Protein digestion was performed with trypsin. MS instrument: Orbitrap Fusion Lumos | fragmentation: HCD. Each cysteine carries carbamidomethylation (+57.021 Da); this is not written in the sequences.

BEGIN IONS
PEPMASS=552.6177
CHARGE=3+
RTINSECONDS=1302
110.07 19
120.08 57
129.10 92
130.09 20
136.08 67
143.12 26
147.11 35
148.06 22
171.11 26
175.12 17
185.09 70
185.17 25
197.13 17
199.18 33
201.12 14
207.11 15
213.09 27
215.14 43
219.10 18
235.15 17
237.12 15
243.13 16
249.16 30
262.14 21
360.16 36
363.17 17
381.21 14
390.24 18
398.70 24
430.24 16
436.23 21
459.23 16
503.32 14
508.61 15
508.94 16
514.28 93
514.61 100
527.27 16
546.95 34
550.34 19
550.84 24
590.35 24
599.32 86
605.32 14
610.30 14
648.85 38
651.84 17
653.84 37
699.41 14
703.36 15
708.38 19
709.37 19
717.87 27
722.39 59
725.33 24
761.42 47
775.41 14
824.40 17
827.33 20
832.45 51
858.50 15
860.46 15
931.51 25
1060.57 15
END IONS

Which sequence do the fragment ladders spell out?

The neutral mass is 1654.831 Da for the 3+ precursor at m/z 552.6177.

y series (read from the C-terminus; start 19.018, water plus a proton):
y1 147.11: +128.09 = K
y2 262.14: +115.03 = D
y3 390.24: +128.10 = K
y4 503.32: +113.08 = L/I
y5 590.35: +87.03 = S
y7 761.42: +171.07 = a gap (could be G + N, in either order)
y8 832.45: +71.03 = A
y10 1060.57: +228.12 = a gap (could be D + L/I, or E + V, in either order)
MH+ minus the last y ion: 595.27 = an open gap

Starting from a proton (1.007), the b series reads from the N-terminus:
b2 213.09: +212.08 = a gap (could be D + P, in either order)
b3 360.16: +147.07 = F
b4 459.23: +99.07 = V
b6 725.33: +266.10 = a gap (could be E + H, in either order)
b7 824.40: +99.07 = V

b 459.23 plus y 1060.57 differs from the neutral mass plus two protons by 137.05 = H
b 725.33 plus y 1060.57 differs from the neutral mass plus two protons by 129.05 = E

The steps fix [212.08 Da]FVHEVA[171.07 Da]SLKDK, where a mass stands for residues that they leave open. L stands for leucine or isoleucine, which have the same mass.

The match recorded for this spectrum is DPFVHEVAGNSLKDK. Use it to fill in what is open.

212.08 = DP (calculated 212.080)
171.07 = GN (calculated 171.064)
Its calculated mass is 1654.831 Da, and the precursor gives 1654.831.

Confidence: 99%
Peak labels: 514.61: y14+++ M+1, 514.28: y14+++, 129.10: y1-H2O, 599.32: y11++, 185.09: a2, 722.39: y13++, 120.08: Imm-F, 832.45: y8, 761.42: y7, 648.85: y12++, 360.16: b3, 147.11: y1, 213.09: b2, 171.11: int. VA, 143.12: int. VA-CO, 725.33: b6, 590.35: y5, 262.14: y2, 130.09: y1-NH3, 709.37: int. PFVHEV, 110.07: Imm-H, 390.24: y3, 824.40: b7, 363.17: b6++, 459.23: b4, 1060.57: y10, 503.32: y4, 381.21: y7++, 201.12: int. SL, 610.30: int. PFVHE